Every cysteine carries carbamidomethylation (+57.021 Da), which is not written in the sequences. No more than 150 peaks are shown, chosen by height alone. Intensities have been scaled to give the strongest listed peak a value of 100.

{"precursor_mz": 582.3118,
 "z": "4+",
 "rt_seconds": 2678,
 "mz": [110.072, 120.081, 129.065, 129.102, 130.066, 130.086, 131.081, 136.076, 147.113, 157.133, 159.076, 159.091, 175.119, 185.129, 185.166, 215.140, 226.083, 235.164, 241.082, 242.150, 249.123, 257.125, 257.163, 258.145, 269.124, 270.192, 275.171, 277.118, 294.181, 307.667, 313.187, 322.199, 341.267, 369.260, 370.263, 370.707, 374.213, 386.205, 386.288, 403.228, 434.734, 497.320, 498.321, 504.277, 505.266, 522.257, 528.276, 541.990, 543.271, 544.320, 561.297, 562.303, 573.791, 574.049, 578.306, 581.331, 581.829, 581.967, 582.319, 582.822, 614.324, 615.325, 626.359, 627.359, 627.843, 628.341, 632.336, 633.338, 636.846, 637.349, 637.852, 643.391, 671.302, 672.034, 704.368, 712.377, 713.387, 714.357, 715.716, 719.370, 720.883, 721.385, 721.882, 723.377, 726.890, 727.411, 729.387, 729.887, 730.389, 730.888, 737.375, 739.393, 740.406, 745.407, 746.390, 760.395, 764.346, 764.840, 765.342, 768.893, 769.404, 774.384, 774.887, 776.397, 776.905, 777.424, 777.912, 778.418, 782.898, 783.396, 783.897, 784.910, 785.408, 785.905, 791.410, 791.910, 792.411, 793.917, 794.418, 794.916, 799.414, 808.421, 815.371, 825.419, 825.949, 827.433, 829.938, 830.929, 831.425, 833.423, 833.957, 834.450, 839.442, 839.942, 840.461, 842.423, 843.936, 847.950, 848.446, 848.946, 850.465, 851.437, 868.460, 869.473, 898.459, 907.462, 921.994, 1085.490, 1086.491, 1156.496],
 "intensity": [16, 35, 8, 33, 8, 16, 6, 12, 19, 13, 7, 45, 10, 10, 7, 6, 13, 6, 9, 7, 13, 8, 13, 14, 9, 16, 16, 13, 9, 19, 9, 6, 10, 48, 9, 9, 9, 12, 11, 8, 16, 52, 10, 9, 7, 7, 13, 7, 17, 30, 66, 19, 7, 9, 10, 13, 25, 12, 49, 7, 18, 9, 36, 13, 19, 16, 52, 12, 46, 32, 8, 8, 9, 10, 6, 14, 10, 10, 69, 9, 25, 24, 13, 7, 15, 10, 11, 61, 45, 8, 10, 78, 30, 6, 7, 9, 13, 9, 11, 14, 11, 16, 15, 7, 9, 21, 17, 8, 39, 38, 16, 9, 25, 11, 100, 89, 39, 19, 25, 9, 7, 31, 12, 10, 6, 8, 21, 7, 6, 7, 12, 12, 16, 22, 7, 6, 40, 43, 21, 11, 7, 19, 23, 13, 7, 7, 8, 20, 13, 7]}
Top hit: RLVQENQWLREELAGTQQK, probability 99%
PTMs: none
Theoretical neutral mass: 2325.2189 Da
Error: -0.4 ppm
Matched intensity: 59%
Bond coverage: 15 of 18
Measured neutral mass: 2325.218 Da
Order taken from the database: R1-L2, L9-E11
Peak labels: 129.065 = int AG, 129.102 = y1-H2O, 130.086 = y1-NH3, 131.081 = int GT-CO, 147.113 = y1, 157.133 = int LA-CO, 159.076 = int GT, 159.091 = immonium W, 185.129 = int LA, 242.150 = int LAG, 257.125 = int QQ, 258.145 = y2-NH3, 270.192 = b2, 275.171 = y2, 307.667 = y6-H2O^2, 341.267 = a3, 369.260 = b3, 370.263 = b3 isotope, 370.707 = b6^2, 386.205 = y3-NH3, 403.228 = y3, 434.734 = b7^2, 497.320 = b4, 498.321 = b4 isotope, 504.277 = y4, 528.276 = int LREE, 561.297 = y5, 562.303 = y5 isotope, 614.324 = y6-H2O, 615.325 = y6-H2O isotope, 626.359 = b5, 627.359 = b5 isotope, 627.843 = y11-H2O^2, 628.341 = y11-H2O^2 isotope, 632.336 = y6, 633.338 = y6 isotope, 636.846 = y11^2, 637.349 = y11^2 isotope, 637.852 = y11^2 2nd isotope, 720.883 = y12-H2O^2, 721.385 = y12-H2O^2 isotope, 721.882 = y12-H2O^2 2nd isotope, 723.377 = b6-NH3, 726.890 = b11^2, 727.411 = y7-H2O, 729.887 = y12^2, 730.389 = y12^2 isotope, 730.888 = y12^2 2nd isotope, 740.406 = b6, 782.898 = b12-NH3^2, 783.396 = b12-NH3^2 isotope, 783.897 = b12-NH3^2 2nd isotope, 784.910 = y13-H2O^2, 785.408 = y13-NH3^2, 785.905 = y13-NH3^2 isotope, 791.410 = b12^2, 791.910 = b12^2 isotope, 792.411 = b12^2 2nd isotope, 793.917 = y13^2, 794.418 = y13^2 isotope, 794.916 = y13^2 2nd isotope, 839.442 = b13-NH3^2, 839.942 = b13-NH3^2 isotope, 842.423 = y14-NH3^2, 847.950 = b13^2, 848.446 = b13^2 isotope, 848.946 = b13^2 2nd isotope, 851.437 = b7-NH3, 868.460 = b7

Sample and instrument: Organisms in this study: Homo sapiens and Mus musculus. Experimental condition: strain: C57BL/6; material: cerebellum; genotype: Sacs knockout; extract: whole tissue lysate (8 M urea); method: Orbitrap Exploris 480. Proteins were subjected to digestion with trypsin. The data were collected using HCD fragmentation.